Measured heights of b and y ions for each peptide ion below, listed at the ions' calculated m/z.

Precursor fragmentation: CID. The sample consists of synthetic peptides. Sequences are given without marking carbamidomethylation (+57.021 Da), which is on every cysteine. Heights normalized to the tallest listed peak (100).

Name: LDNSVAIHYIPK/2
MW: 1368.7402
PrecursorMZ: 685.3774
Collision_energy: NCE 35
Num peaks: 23
244.166 30 y(2)
343.161 3 b(3)
357.250 5 y(3)
425.725 2 b(8)++
430.193 4 b(4)
470.784 1 y(8)++
514.300 3 y(9)++
520.313 13 y(4)
529.262 6 b(5)
571.322 47 y(10)++
600.299 3 b(6)
612.325 3 b(11)++
628.835 11 y(11)++
657.372 37 y(5)
713.383 2 b(7)
770.456 22 y(6)
841.493 70 y(7)
850.442 13 b(8)
940.561 15 y(8)
1013.505 18 b(9)
1027.594 8 y(9)
1126.589 100 b(10)
1141.636 3 y(10)

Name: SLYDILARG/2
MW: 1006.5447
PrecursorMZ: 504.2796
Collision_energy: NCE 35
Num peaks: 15
201.123 16 b(2)
232.140 7 y(2)
303.178 21 y(3)
364.187 7 b(3)
404.222 16 y(7)++
416.262 28 y(4)
460.764 2 y(8)++
466.764 100 b(8)++
479.214 7 b(4)
529.346 8 y(5)
592.298 15 b(5)
644.373 17 y(6)
705.382 13 b(6)
776.419 6 b(7)
807.436 50 y(7)

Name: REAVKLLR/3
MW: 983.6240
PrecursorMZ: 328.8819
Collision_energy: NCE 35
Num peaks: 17
175.119 18 y(1)
201.147 14 y(3)++
228.632 2 b(4)++
265.195 19 y(4)++
286.151 14 b(2)
288.203 48 y(2)
292.679 2 b(5)++
314.729 6 y(5)++
349.221 18 b(6)++
350.247 14 y(6)++
357.188 28 b(3)
401.287 100 y(3)
405.763 4 b(7)++
414.769 3 y(7)++
456.257 73 b(4)
529.382 19 y(4)
584.352 15 b(5)

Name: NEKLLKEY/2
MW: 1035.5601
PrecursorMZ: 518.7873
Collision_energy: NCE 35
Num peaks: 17
182.081 30 y(1)
244.093 19 b(2)
311.124 11 y(2)
363.729 8 b(6)++
372.188 16 b(3)
397.245 30 y(6)++
428.250 100 b(7)++
439.219 49 y(3)
461.766 27 y(7)++
485.272 38 b(4)
552.303 38 y(4)
598.356 57 b(5)
665.387 49 y(5)
726.451 43 b(6)
793.482 65 y(6)
855.493 35 b(7)
922.524 3 y(7)

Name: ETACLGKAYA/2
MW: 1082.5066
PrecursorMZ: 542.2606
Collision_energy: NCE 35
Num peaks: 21
231.098 3 b(2)
253.118 34 y(2)
302.135 2 b(3)
324.155 6 y(3)
391.697 10 y(7)++
416.205 23 b(8)++
427.215 10 y(8)++
452.250 12 y(4)
462.165 9 b(4)
477.739 4 y(9)++
497.737 100 b(9)++
509.272 84 y(5)
575.249 11 b(5)
622.356 27 y(6)
632.271 6 b(6)
760.366 8 b(7)
782.387 13 y(7)
831.403 72 b(8)
853.424 12 y(8)
954.471 18 y(9)
994.466 8 b(9)

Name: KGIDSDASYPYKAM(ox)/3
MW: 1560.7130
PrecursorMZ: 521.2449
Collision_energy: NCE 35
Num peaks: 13
313.154 99 y(5)++
365.185 2 y(3)
387.685 3 b(8)++
394.686 13 y(6)++
438.202 3 y(7)++
469.217 13 b(9)++
528.249 6 y(4)
625.301 100 y(5)
687.331 4 b(7)
698.841 2 b(13)++
774.363 21 b(8)
788.365 2 y(6)
937.426 32 b(9)

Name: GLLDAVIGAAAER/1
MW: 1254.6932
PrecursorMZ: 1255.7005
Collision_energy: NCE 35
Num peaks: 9
569.329 2 b(6)
574.294 2 y(6)
687.378 1 y(7)
786.447 2 y(8)
810.472 1 b(9)
857.484 100 y(9)
881.509 1 b(10)
972.511 4 y(10)
1085.595 1 y(11)

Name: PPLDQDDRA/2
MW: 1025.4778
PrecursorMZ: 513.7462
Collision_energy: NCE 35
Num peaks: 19
195.113 7 b(2)
238.609 2 y(4)++
246.156 27 y(2)
302.638 3 y(5)++
308.197 4 b(3)
360.151 2 y(6)++
361.183 98 y(3)
416.693 4 y(7)++
423.224 45 b(4)
465.220 74 y(8)++
469.222 25 b(8)++
476.210 7 y(4)
551.282 3 b(5)
604.269 29 y(5)
666.309 100 b(6)
719.295 25 y(6)
781.336 17 b(7)
832.380 22 y(7)
929.432 31 y(8)

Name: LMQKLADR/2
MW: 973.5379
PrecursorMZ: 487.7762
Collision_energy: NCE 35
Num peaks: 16
175.119 35 y(1)
245.132 23 b(2)
290.146 11 y(2)
301.685 1 y(5)++
361.183 52 y(3)
365.714 35 y(6)++
373.190 21 b(3)
431.234 80 y(7)++
474.267 96 y(4)
501.285 8 b(4)
602.362 83 y(5)
614.369 20 b(5)
685.407 7 b(6)
730.421 100 y(6)
800.433 46 b(7)
861.461 4 y(7)